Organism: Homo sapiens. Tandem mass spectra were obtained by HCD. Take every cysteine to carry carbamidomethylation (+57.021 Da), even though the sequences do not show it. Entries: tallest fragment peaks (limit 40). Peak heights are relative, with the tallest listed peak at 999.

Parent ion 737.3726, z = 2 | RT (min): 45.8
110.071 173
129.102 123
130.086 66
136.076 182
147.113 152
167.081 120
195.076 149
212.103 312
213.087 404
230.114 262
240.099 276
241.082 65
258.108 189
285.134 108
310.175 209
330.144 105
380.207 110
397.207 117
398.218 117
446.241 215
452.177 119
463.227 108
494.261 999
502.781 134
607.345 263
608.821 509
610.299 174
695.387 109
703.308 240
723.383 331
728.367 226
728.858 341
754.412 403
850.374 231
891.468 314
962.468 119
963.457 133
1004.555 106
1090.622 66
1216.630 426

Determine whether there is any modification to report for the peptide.
No, there is none to report.

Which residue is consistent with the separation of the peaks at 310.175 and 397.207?
Here the gap is 87.032, a match for serine (S) with its residue mass of 87.032.

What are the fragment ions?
[(147.11, "y1 +K"), (310.18, "y2 +Y"), (397.21, "y3 +S"), (494.26, "y4 +P"), (607.35, "y5 +L"), (754.41, "y6 +F"), (891.47, "y7 +H"), (446.24, "y7(2+)"), (1004.56, "y8 +I"), (502.78, "y8(2+)"), (1216.63, "y10 +PD"), (608.82, "y10(2+)"), (258.11, "b2 +QE"), (129.10, "y1-18"), (130.09, "y1-17"), (240.10, "b2-18"), (241.08, "b2-17"), (452.18, "b4-18"), (703.31, "b6-17"), (850.37, "b7-17"), (962.47, "b8-18"), (963.46, "b8-17"), (230.11, "a2"), (728.37, "precursor-18(2+)"), (728.86, "precursor-17(2+)"), (213.09, "internal PD"), (285.13, "internal HF"), (398.22, "internal IHF"), (463.23, "internal PDIH"), (610.30, "internal PDIHF"), (723.38, "internal PDIHFL"), (110.07, "imm(H)"), (136.08, "imm(Y)")]

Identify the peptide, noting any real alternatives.
QEPDIHFLPSYK (confidence 0.99)

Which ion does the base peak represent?
Ion y4 is the peak at m/z 494.261: the last 4 residues (PSYK), charge 1+.